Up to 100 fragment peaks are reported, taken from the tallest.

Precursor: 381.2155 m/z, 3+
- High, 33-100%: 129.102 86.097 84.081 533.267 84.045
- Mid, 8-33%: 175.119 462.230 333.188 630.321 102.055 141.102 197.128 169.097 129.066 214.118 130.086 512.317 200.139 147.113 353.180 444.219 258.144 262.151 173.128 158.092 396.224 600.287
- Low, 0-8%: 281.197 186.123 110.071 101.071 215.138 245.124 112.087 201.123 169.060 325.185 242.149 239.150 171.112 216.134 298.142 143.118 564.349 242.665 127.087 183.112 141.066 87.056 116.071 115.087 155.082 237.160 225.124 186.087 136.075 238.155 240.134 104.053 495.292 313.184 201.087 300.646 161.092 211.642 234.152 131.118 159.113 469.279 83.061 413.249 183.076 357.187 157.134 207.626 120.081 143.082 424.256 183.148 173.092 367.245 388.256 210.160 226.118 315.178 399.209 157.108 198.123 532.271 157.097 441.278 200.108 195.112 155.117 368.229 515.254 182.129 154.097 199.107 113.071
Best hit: AKVNVPAEASR (confidence 98%)
PTMs: none
Intensity explained: 43%
Cleavages seen: 8 of 10
Protein match: Leucine--tRNA ligase (leuS, A0A0B6AX58)
Residues: 756-766
Order not fixed by the main ion series: A1-K2, V3-N4
Ion assignments: 84.045 is immonium E-18; 84.081 is immonium K-17; 87.056 is immonium N; 102.055 is immonium E; 112.087 is immonium R-17; 141.102 is b3-18(2+); 157.108 is y1-18; 158.092 is y1-17; 175.119 is y1; 182.129 is b2-18; 183.112 is b2-17; 198.123 is b4-18(2+); 200.139 is b2; 245.124 is y2-17; 262.151 is y2; 281.197 is b3-18; 298.142 is internal PAE; 313.184 is internal VNV; 315.178 is y3-18; 333.188 is y3; 396.224 is b4-17; 413.249 is b4; 444.219 is y4-18; 462.230 is y4; 495.292 is b5-17; 512.317 is b5; 515.254 is y5-18; 533.267 is y5; 630.321 is y6

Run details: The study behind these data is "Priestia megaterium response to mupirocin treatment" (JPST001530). This sample is of Priestia megaterium NBRC 15308 = ATCC 14581 origin. Experimental condition: strain: NBRC 15308 (ATCC 14581). Proteins were cut into peptides with trypsin. Analysis was carried out on Q Exactive.